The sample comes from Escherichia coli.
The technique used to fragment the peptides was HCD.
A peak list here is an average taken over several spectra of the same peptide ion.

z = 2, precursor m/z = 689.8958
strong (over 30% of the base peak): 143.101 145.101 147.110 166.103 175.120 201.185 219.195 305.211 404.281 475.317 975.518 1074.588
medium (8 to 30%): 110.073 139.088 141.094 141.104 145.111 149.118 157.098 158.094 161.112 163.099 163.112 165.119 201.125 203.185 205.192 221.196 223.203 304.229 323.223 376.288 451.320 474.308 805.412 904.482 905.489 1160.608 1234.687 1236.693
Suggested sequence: [iTRAQ8plex]-VAVDSEVTVR, probability 0.99
Monoisotopic mass: 1377.7770 Da
Source protein: Asparagine--tRNA ligase (asnS, P0A8M0)
Residues: 14-23
Taxon: Escherichia coli
Interpreted peaks: 404.281 (b(1)), 175.120 (y(1)), 975.518 (y(9)), 305.211 (whole tag), 475.317 (b(2)), 474.308 (y(4)), 905.489 (b(6)), 805.412 (y(7)), 904.482 (y(8)), 376.288 (a(1)), 158.094 (y(1)-NH3)